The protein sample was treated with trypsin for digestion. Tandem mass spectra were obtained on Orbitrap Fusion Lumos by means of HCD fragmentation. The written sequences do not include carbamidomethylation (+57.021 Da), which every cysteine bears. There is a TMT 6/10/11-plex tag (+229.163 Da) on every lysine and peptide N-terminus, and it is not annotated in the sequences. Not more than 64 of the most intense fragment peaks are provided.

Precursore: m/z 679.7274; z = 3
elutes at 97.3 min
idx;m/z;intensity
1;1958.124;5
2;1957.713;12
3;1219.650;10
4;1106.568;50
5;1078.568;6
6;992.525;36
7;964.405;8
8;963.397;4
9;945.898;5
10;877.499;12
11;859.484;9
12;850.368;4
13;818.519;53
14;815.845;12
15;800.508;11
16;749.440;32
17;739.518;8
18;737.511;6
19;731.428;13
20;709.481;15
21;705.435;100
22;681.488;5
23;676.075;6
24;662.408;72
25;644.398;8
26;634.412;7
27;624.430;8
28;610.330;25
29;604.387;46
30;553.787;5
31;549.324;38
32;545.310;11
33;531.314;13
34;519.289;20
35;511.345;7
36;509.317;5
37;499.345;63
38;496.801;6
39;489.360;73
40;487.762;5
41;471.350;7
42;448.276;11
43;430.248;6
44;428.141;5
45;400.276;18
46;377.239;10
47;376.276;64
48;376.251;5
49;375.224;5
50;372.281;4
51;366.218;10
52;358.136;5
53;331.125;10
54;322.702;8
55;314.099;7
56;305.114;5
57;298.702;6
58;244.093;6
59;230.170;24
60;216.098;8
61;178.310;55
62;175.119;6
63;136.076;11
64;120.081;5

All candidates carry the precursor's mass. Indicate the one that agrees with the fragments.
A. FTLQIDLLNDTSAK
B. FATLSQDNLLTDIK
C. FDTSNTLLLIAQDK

Answer: B (FATLSQDNLLTDIK).

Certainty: 0.99
Peak assignments: 705.44 is y4; 489.36 is y2; 662.41 is b4; 376.28 is y1; 818.52 is y5; 1106.57 is b8; 604.39 is y3; 549.32 is b3; 992.53 is b7; 749.44 is b5; 230.17 is whole tag; 731.43 is b5-H2O; 531.31 is b3-H2O; 877.50 is b6; 448.28 is b2; 800.51 is y5-H2O; 377.24 is b1; 1219.65 is b9; 331.13 is internal SQD; 859.48 is b6-H2O; 216.10 is internal SQ; 644.40 is b4-H2O; 471.35 is y2-H2O; 634.41 is a4; 244.09 is internal QD; 1078.57 is a8; 358.14 is internal QDN; 120.08 is immonium F